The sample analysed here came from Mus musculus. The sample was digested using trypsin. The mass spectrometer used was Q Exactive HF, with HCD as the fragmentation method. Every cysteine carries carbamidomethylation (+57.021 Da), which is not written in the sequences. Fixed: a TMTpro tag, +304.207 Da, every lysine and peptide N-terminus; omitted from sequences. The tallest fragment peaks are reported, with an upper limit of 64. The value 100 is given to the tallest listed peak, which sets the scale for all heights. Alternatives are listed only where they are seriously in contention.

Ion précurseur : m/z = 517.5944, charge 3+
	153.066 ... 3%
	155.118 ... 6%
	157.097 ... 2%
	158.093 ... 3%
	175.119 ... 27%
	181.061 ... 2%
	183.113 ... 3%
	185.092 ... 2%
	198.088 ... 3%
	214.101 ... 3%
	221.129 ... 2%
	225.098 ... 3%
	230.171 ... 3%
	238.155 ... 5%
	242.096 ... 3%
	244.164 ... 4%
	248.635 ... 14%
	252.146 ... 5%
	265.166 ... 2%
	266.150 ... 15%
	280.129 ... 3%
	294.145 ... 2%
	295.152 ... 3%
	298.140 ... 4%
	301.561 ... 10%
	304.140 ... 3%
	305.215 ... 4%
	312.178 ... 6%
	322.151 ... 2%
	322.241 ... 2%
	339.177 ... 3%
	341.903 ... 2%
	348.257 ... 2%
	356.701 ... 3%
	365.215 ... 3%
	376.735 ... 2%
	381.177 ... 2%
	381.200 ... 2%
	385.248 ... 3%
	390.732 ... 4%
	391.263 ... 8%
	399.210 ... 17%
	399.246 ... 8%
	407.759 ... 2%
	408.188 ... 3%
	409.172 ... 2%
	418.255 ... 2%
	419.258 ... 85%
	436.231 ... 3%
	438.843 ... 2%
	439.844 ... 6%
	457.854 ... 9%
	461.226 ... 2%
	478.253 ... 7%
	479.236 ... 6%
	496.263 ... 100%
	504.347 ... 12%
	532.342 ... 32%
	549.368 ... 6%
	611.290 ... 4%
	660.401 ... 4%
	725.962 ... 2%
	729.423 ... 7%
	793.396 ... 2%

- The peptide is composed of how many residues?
  Number of residues: 10.

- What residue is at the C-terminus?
  Arginine, symbol R.

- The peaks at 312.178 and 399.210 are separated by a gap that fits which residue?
  That is a gap of 87.032, so it matches serine (S) (residue mass 87.032).

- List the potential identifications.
  1. NLQS(ph)LDPSHR (prob. 99%)

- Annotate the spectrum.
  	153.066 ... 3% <?>
	155.118 ... 6% <?>
	157.097 ... 2% <internal PS-CO>
	158.093 ... 3% <y1-NH3>
	175.119 ... 27% <y1>
	181.061 ... 2% <?>
	183.113 ... 3% <?>
	185.092 ... 2% <internal PS>
	198.088 ... 3% <?>
	214.101 ... 3% <?>
	221.129 ... 2% <?>
	225.098 ... 3% <internal SH>
	230.171 ... 3% <?>
	238.155 ... 5% <?>
	242.096 ... 3% <?>
	244.164 ... 4% <?>
	248.635 ... 14% <y4++>
	252.146 ... 5% <?>
	265.166 ... 2% <?>
	266.150 ... 15% <?>
	280.129 ... 3% <?>
	294.145 ... 2% <?>
	295.152 ... 3% <y2-NH3>
	298.140 ... 4% <?>
	301.561 ... 10% <?>
	304.140 ... 3% <internal PSH-H2O>
	305.215 ... 4% <cleaved tag>
	312.178 ... 6% <y2>
	322.151 ... 2% <internal PSH>
	322.241 ... 2% <?>
	339.177 ... 3% <?>
	341.903 ... 2% <?>
	348.257 ... 2% <?>
	356.701 ... 3% <?>
	365.215 ... 3% <?>
	376.735 ... 2% <?>
	381.177 ... 2% <?>
	381.200 ... 2% <y3-H2O>
	385.248 ... 3% <?>
	390.732 ... 4% <?>
	391.263 ... 8% <a1>
	399.210 ... 17% <y3>
	399.246 ... 8% <?>
	407.759 ... 2% <?>
	408.188 ... 3% <?>
	409.172 ... 2% <?>
	418.255 ... 2% <?>
	419.258 ... 85% <b1>
	436.231 ... 3% <?>
	438.843 ... 2% <?>
	439.844 ... 6% <?>
	457.854 ... 9% <?>
	461.226 ... 2% <y8-H3PO4++>
	478.253 ... 7% <y4-H2O>
	479.236 ... 6% <y4-NH3>
	496.263 ... 100% <y4>
	504.347 ... 12% <a2>
	532.342 ... 32% <b2>
	549.368 ... 6% <?>
	611.290 ... 4% <y5>
	660.401 ... 4% <b3>
	725.962 ... 2% <?>
	729.423 ... 7% <b4-H3PO4>
	793.396 ... 2% <y7-H3PO4>

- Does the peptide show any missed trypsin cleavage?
  Missed sites: 0.

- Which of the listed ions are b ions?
  b1, b2 and b3.